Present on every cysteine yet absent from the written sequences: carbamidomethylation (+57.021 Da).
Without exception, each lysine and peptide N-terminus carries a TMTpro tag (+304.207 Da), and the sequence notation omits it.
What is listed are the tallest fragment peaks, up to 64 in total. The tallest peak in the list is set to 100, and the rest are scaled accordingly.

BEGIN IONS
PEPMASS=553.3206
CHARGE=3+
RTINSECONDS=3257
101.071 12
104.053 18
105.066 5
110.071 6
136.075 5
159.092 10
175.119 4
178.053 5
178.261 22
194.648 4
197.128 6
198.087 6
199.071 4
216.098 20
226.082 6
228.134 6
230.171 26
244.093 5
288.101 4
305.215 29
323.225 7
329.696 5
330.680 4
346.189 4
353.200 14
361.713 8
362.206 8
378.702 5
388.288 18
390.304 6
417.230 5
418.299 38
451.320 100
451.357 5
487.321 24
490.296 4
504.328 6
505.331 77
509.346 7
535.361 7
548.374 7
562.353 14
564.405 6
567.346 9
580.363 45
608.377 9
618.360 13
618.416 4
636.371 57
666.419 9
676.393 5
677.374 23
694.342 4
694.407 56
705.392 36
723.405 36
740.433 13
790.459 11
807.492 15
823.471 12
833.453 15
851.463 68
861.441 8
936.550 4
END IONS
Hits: {"LSMSQLNEK": 0.99}
Modified residues: only the fixed ones; Elemental formula: C59[13C]14H126N14[15N]4O22S; Precursor error: +2.0 ppm; Bonds covered: 8 of 8; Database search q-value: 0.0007; Protein match: ATP-dependent RNA helicase A (Dhx9, O70133); Residues: 624-632; Species: Mus musculus; Neutral mass: 1656.940 Da
Peaks accounted for: y1 = 451.320 | y2 = 580.363 | y3 = 694.407 | y4 = 807.492 | b1 = 418.299 | b2 = 505.331 | b3 = 636.371 | b4 = 723.405 | b5 = 851.463 | y2-18 = 562.353 | y3-18 = 676.393 | y3-17 = 677.374 | y4-17 = 790.459 | b2-18 = 487.321 | b3-18 = 618.360 | b4-18 = 705.392 | b5-18 = 833.453 | a1 = 390.304 | a3 = 608.377 | a5 = 823.471 | internal-SQ-18 = 198.087 | internal-SQ = 216.098 | internal-NE-18 = 226.082 | internal-LN = 228.134 | internal-NE = 244.093 | imm Q = 101.071 | imm M = 104.053 | whole tag = 305.215

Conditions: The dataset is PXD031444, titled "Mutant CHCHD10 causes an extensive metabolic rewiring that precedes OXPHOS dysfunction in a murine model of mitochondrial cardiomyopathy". Organism of origin: Mus musculus. Sample details: material: heart. Digestion enzyme: trypsin. Instrument: Orbitrap Fusion Lumos, HCD.